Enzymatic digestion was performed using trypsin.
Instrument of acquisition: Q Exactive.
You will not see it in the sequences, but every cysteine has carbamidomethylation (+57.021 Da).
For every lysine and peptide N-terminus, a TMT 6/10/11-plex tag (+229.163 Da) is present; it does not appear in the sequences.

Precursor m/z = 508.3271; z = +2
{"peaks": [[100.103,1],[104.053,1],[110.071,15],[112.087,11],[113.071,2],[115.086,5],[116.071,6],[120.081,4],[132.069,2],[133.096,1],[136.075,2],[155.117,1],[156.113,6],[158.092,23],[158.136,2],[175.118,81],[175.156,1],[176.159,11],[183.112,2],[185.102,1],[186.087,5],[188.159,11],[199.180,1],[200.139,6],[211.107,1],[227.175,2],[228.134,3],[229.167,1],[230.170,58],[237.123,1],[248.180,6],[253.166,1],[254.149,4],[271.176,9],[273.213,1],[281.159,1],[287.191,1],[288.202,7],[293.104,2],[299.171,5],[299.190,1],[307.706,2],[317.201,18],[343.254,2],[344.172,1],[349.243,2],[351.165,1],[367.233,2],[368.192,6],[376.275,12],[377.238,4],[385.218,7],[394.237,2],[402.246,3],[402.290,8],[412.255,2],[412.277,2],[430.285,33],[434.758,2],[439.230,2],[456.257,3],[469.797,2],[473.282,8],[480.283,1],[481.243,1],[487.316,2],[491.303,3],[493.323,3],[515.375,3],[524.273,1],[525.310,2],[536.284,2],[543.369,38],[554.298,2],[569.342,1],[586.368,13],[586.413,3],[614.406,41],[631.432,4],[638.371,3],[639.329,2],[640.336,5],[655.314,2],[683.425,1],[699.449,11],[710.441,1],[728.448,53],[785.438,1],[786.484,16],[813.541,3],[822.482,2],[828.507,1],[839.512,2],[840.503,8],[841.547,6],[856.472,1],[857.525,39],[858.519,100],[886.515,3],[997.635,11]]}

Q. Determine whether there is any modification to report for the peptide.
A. No, none to report.

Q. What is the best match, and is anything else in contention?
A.
#1 SILANLR: 99%

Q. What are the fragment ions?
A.
175.118 y1
230.170 cleaved tag
728.448 b5
614.406 b4
543.369 b3
430.285 b2
158.092 y1-17
317.201 b1
586.368 y5
112.087 imm R-17
699.449 y6
271.176 y2-17
402.290 a2
473.282 y4
288.202 y2
385.218 y3-17
200.139 int NL-28
299.171 int LAN
186.087 int AN
515.375 a3
402.246 y3
456.257 y4-17
586.413 a4
228.134 int NL
412.255 int ILAN
412.277 b2-18
227.175 int IL
569.342 y5-17
710.441 b5-18
199.180 int IL-28

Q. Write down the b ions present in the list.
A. b1, b2, b3, b4 and b5.

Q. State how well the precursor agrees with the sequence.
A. The computed m/z is 508.3267; the error is therefore +0.8 ppm.

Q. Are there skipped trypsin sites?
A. Zero missed sites.